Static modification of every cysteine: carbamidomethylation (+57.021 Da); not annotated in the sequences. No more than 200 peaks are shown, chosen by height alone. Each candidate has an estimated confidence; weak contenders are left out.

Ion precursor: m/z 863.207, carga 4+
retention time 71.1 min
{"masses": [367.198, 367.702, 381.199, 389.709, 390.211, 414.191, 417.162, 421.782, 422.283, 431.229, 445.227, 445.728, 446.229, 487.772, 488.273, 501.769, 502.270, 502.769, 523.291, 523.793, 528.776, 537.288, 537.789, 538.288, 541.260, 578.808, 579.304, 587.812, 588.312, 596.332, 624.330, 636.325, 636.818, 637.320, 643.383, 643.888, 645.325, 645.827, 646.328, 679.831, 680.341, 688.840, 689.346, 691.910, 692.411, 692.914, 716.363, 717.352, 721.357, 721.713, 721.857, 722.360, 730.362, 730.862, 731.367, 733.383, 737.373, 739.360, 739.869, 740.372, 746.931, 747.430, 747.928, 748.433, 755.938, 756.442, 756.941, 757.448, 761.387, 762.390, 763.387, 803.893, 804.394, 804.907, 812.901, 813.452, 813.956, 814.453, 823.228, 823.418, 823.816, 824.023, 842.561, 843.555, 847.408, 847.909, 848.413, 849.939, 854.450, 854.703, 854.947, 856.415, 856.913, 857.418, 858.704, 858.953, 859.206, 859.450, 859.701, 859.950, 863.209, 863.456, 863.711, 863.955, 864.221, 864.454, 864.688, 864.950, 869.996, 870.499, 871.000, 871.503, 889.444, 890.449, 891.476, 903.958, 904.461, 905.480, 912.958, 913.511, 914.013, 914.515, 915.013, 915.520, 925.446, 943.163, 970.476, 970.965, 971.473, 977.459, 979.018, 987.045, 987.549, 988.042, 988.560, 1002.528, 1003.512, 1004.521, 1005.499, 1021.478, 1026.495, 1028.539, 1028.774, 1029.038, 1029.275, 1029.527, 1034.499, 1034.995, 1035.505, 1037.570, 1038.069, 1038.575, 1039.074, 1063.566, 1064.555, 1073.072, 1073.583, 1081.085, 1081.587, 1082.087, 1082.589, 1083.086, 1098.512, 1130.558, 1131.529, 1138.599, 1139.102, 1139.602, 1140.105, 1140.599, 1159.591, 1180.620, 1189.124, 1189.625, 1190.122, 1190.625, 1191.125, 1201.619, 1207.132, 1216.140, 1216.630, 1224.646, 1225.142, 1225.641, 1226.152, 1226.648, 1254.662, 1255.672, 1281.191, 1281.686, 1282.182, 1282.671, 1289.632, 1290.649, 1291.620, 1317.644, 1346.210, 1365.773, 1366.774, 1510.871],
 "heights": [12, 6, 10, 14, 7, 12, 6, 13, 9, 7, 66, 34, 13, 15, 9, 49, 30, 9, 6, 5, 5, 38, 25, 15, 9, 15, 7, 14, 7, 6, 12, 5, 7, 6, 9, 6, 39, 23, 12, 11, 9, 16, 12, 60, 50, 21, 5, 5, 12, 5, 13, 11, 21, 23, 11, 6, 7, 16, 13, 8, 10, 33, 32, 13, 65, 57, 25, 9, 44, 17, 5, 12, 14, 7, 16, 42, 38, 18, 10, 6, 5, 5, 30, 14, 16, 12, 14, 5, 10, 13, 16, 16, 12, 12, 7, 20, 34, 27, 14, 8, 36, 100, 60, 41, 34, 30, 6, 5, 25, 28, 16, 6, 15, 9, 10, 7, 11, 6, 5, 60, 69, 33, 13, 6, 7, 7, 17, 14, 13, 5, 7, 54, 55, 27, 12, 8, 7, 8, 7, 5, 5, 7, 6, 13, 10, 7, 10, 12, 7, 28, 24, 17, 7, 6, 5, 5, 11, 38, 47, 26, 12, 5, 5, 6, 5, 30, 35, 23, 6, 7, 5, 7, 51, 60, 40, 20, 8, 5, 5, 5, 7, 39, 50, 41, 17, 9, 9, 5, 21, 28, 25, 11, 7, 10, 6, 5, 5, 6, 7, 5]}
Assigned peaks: 381.20: b6(2+), 414.19: b3, 421.78: y7(2+), 422.28: y7(2+)+i, 445.23: b7(2+), 445.73: b7(2+)+i, 446.23: b7(2+)+2i, 501.77: b8(2+), 502.27: b8(2+)+i, 502.77: b8(2+)+2i, 528.78: b9-NH3(2+), 537.29: b9(2+), 537.79: b9(2+)+i, 538.29: b9(2+)+2i, 541.26: int(PGGTLD), 578.81: b10-H2O(2+), 579.30: b10-H2O(2+)+i, 587.81: b10(2+), 588.31: b10(2+)+i, 596.33: a5, 624.33: b5, 636.33: b11-H2O(2+), 636.82: b11-NH3(2+), 637.32: b11-NH3(2+)+i, 643.38: y12(2+), 643.89: y12(2+)+i, 645.33: b11(2+), 645.83: b11(2+)+i, 646.33: b11(2+)+2i, 679.83: b12-H2O(2+), 688.84: b12(2+), 689.35: b12(2+)+i, 691.91: y13(2+), 692.41: y13(2+)+i, 692.91: y13(2+)+2i, 730.36: b13-H2O(2+), 730.86: b13-H2O(2+)+i, 731.37: b13-H2O(2+)+2i, 739.36: b13(2+), 739.87: b13(2+)+i, 740.37: b13(2+)+2i, 746.93: y14-H2O(2+), 747.43: y14-NH3(2+), 747.93: y14-NH3(2+)+i, 748.43: y14-NH3(2+)+2i, 755.94: y14(2+), 756.44: y14(2+)+i, 756.94: y14(2+)+2i, 757.45: y14(2+)+3i, 761.39: b6, 762.39: b6+i, 763.39: b6+2i, 803.89: b14-H2O(2+), 804.39: b14-H2O(2+)+i, 812.90: b14(2+), 813.45: y15(2+), 813.96: y15(2+)+i, 814.45: y15(2+)+2i, 842.56: y7, 847.41: b15-H2O(2+), 847.91: b15-H2O(2+)+i, 848.41: b15-H2O(2+)+2i, 854.45: y24(3+), 856.42: b15(2+), 856.91: b15(2+)+i, 857.42: b15(2+)+2i, 858.70: parent-H2O(4+), 858.95: parent-NH3(4+), 859.21: parent-NH3(4+)+i, 859.45: parent-NH3(4+)+2i, 859.70: parent-NH3(4+)+3i, 863.21: parent(4+), 863.46: parent(4+)+i, 863.71: parent(4+)+2i, 863.96: parent(4+)+3i, 870.00: y16(2+), 870.50: y16(2+)+i, 871.00: y16(2+)+2i, 871.50: y16(2+)+3i, 889.44: b7, 890.45: b7+i, 903.96: b16-H2O(2+), 904.46: b16-H2O(2+)+i, 912.96: b16(2+), 913.51: y17(2+), 914.01: y17(2+)+i, 914.52: y17(2+)+2i, 915.01: y17(2+)+3i, 970.48: b17(2+), 987.05: y18(2+), 987.55: y18(2+)+i, 1002.53: b8, 1034.50: b18(2+), 1035.00: b18(2+)+i, 1035.51: b18(2+)+2i, 1037.57: y19(2+), 1038.07: y19(2+)+i, 1038.58: y19(2+)+2i, 1039.07: y19(2+)+3i, 1081.09: y20(2+), 1081.59: y20(2+)+i, 1082.09: y20(2+)+2i, 1082.59: y20(2+)+3i, 1131.53: b21-NH3(2+), 1138.60: y21(2+), 1139.10: y21(2+)+i, 1139.60: y21(2+)+2i, 1140.11: y21(2+)+3i, 1189.12: y22(2+), 1189.63: y22(2+)+i, 1190.12: y22(2+)+2i, 1190.63: y22(2+)+3i, 1224.65: y23(2+), 1225.14: y23(2+)+i, 1225.64: y23(2+)+2i, 1226.15: y23(2+)+3i, 1281.19: y24(2+), 1281.69: y24(2+)+i, 1282.18: y24(2+)+2i, 1289.63: b11, 1365.77: y13-NH3, 1366.77: y13-NH3+i, 1510.87: y14
Proposed peptide: PCRPLHQLATDSTFSLDQPGGTLDLTLIRAR (confident, 99%)
PTMs: only the fixed ones
Cleavages seen: 17 of 30
Organism: Homo sapiens
Neutral mass: 3448.799 Da

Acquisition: The sample analysed here came from Homo sapiens. MS/MS fragmentation: HCD.